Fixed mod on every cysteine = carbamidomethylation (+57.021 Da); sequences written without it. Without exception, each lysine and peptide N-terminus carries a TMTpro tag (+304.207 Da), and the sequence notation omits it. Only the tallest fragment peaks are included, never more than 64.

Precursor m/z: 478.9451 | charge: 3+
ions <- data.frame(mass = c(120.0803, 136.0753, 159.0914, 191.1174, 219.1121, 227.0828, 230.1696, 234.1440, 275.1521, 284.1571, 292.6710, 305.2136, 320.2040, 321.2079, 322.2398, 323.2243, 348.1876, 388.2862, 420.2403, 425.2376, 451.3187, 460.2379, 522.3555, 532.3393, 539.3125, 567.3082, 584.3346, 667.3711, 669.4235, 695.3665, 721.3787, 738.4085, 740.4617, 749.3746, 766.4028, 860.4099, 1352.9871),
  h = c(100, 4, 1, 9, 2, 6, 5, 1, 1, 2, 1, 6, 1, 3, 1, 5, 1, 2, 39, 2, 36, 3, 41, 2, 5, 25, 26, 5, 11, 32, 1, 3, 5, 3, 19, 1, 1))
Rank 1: DFQAFAK (high)
Explained intensity: 83% | Bond coverage: 6 of 6 | Stretches of unproven order: none
Fragment annotation:
m/z 451.3187: y1
m/z 522.3555: y2
m/z 669.4235: y3
m/z 740.4617: y4
m/z 420.2403: b1
m/z 567.3082: b2
m/z 695.3665: b3
m/z 766.4028: b4
m/z 749.3746: b4-NH3
m/z 539.3125: a2
m/z 667.3711: a3
m/z 738.4085: a4
m/z 191.1174: int. AF-CO
m/z 219.1121: int. AF
m/z 120.0803: F immonium
m/z 305.2136: whole tag

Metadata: Protease for the digest: trypsin. MS used: Orbitrap Exploris 480. Where isotope peaks gave a fragment's charge, it was converted to its singly charged m/z.